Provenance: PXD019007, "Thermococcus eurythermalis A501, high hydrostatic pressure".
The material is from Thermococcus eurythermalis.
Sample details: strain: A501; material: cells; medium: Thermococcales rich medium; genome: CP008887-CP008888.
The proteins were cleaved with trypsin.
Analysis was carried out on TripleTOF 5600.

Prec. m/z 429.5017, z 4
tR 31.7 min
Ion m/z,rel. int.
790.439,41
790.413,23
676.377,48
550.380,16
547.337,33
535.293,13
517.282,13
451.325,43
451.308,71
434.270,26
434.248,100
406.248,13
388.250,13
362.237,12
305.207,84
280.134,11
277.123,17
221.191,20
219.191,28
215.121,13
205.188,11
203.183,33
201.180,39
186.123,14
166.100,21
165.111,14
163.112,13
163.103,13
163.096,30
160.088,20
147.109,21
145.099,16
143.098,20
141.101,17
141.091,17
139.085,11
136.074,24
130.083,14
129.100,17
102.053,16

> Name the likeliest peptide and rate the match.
{"(+304.21)-ELENVFEVK(+304.21)": 0.99}

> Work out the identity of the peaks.
451.325 → y1
550.380 → y2
434.248 → b1
547.337 → b2
676.377 → b3
790.413 → b4
102.053 → imm. E
305.207 → intact tag

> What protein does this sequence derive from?
Glutamate synthase (TEU_09830, A0A097QVY2), residues 77 to 85.

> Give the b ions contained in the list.
b1, b2, b3 and b4.

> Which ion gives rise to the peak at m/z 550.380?
m/z: 550.380 | Ion: y2 | Description: the last 2 residues (VK), charge 1+

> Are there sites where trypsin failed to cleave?
It has none.